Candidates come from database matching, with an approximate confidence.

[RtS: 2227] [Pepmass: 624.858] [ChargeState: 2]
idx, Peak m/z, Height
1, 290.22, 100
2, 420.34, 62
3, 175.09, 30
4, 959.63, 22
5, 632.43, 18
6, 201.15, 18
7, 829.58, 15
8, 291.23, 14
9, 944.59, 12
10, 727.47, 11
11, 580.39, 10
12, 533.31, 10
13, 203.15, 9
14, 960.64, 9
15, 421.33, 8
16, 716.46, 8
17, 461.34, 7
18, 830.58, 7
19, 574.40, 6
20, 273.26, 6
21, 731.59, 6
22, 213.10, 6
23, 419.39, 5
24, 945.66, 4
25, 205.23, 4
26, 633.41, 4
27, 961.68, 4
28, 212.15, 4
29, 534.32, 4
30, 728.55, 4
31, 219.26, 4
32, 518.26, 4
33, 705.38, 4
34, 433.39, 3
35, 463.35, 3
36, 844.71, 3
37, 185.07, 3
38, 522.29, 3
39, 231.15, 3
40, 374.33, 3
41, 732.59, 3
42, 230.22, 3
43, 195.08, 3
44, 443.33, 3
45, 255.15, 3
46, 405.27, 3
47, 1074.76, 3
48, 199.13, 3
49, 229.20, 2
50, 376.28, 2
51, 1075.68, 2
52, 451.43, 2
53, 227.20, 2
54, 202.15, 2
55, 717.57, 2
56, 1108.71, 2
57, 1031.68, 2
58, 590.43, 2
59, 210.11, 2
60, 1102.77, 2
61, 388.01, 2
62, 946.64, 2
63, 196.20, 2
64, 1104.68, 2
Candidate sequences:
* [iTRAQ8plex]-DLVVIDDR (confidence 99%)
PTMs: an iTRAQ 8-plex tag on the N-terminus | Intensity explained: 63% | Cleavages seen: 7 of 7
Peak labels:
175.09  y1
273.26  y2-NH3
290.22  y2
405.27  y3
420.34  b1
421.33  b1 13C
518.26  y4
533.31  b2
534.32  b2 13C
632.43  b3
633.41  b3 13C
716.46  y6
717.57  y6 13C
731.59  b4
732.59  b4 13C
829.58  y7
830.58  y7 13C
844.71  b5
959.63  b6
960.64  b6 13C
1074.76  b7

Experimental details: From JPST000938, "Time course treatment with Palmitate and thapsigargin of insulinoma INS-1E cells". Taxon: Rattus rattus. Recorded for this sample: material: INS-1E insulinoma cells; strain: INS-1E. Protease for the digest: trypsin. Instrument used: LTQ Orbitrap Velos. Fragmentation used: CID. Fragments were measured at unit resolution, so match them within 0.5 m/z.